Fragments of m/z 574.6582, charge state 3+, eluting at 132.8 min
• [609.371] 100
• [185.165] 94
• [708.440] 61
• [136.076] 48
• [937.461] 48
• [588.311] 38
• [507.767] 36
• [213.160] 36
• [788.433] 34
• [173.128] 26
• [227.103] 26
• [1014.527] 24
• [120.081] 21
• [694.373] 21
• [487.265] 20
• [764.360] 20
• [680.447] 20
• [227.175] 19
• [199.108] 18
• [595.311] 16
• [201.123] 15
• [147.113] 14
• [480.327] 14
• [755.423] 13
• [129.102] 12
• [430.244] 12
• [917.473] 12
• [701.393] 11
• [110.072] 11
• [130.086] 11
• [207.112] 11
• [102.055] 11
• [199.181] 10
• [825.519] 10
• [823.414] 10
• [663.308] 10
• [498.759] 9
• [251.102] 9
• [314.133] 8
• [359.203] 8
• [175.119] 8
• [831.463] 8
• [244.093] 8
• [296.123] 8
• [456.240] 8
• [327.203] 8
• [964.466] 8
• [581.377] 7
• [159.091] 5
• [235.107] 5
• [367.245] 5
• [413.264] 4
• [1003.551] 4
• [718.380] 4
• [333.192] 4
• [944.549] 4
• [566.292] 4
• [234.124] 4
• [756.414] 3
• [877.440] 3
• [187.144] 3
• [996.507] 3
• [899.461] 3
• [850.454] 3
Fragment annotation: 609.371 = b_5, 708.440 = b_6, 588.311 = y_5, 507.767 = y_9++, 788.433 = y_7, 173.128 = int(SI-CO), 227.103 = int(PE), 1014.527 = y_9, 487.265 = y_4, 680.447 = a_6, 227.175 = int(IL), 199.108 = int(PE-CO), 201.123 = int(SI), 147.113 = y_1, 480.327 = b_4, 129.102 = y_1-H2O, 430.244 = y_3, 917.473 = y_8, 701.393 = y_6, 130.086 = y_1-NH3, 207.112 = y_3-NH3++, 102.055 = imm. E, 199.181 = int(IL-CO), 498.759 = y_9-H2O++, 314.133 = int(PES), 175.119 = b_3-H2O++, 296.123 = int(PES-H2O), 581.377 = a_5, 159.091 = imm. W, 367.245 = b_3, 1003.551 = b_9-H2O, 333.192 = y_2, 996.507 = y_9-H2O, 899.461 = y_8-H2O
Match: RPILEVPESITGPWK
ID confidence: 0.99
Mass error: +0.9 ppm
Matched intensity: 58%
Bonds covered: 12 of 14
Stretches of unproven order: R1-I3

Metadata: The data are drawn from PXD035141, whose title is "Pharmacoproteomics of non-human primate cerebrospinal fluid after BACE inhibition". The sample was obtained from Macaca mulatta. Sample conditions: material: cerebrospinal fluid. The proteins had been digested by trypsin. MS instrument: Q Exactive | fragmentation: HCD.